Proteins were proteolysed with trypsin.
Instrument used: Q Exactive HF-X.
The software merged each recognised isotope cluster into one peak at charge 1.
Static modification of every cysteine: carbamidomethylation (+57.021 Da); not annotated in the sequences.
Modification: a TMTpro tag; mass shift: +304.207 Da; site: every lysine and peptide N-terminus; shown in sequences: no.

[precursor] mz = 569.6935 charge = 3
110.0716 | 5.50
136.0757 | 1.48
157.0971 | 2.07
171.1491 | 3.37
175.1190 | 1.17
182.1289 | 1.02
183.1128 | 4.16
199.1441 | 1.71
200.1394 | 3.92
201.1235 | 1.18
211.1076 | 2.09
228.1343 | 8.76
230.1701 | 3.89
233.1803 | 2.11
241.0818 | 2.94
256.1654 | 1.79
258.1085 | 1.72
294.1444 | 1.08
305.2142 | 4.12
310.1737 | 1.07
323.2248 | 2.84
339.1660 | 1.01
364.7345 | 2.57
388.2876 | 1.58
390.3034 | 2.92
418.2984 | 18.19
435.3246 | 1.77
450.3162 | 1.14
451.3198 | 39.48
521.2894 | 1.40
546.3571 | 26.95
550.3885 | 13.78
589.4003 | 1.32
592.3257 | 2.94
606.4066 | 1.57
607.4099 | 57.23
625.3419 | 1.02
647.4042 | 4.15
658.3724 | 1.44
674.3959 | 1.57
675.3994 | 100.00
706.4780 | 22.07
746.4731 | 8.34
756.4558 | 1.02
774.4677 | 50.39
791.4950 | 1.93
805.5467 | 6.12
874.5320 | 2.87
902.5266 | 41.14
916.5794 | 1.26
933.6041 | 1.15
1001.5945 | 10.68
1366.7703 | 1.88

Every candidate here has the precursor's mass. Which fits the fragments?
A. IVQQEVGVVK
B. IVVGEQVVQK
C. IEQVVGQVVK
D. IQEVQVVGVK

Answer D: IQEVQVVGVK. How many b and y ions match? 7 for A, 2 for B, 6 for C and 12 for D.

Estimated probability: 99%
Peak identities:
internal VG 157.10
internal VV-CO 171.15
internal VV 199.14
internal VQ-CO 200.14
internal VQ 228.13
internal VVG 256.17
internal QE 258.11
tag ion 305.21
a1 390.30
b1 418.30
y1 451.32
b2 546.36
y2 550.39
y3-H2O 589.40
y3 607.41
a3 647.40
b3-NH3 658.37
b3 675.40
y4 706.48
a4 746.47
b4-H2O 756.46
b4 774.47
y5 805.55
a5 874.53
b5 902.53
y6-NH3 916.58
y6 933.60
b6 1001.59